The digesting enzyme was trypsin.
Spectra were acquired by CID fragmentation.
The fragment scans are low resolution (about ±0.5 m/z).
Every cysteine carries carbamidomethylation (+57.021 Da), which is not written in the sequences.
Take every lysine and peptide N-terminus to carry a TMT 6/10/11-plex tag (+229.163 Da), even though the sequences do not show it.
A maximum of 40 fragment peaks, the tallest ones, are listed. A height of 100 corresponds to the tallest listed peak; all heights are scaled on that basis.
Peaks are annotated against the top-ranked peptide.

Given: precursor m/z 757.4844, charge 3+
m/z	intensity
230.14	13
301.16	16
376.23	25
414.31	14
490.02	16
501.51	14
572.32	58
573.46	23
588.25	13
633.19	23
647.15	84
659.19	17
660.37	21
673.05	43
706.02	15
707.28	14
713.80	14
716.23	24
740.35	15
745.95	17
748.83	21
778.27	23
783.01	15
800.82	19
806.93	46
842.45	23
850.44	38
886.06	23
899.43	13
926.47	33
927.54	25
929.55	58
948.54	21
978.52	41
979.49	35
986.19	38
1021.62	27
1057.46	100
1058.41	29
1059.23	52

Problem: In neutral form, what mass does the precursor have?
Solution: In daltons, 2269.431, from (m/z − 1.00728) × 3.

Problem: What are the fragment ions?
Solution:
376.23 → y1
572.32 → y3
978.52 → y7
490.02 → y7++
673.05 → y10++
778.27 → y12++
806.93 → y13++
842.45 → y14++
886.06 → y15++
929.55 → y16++
301.16 → b1
414.31 → b2
588.25 → b4
659.19 → b5
716.23 → b6
926.47 → b8
647.15 → b11++
800.82 → b14++
850.44 → b15++
948.54 → b17++
573.46 → y3 13C
927.54 → b8 13C

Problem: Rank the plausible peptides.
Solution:
1) ALSSAGPIPIRPPIVPVK 0.99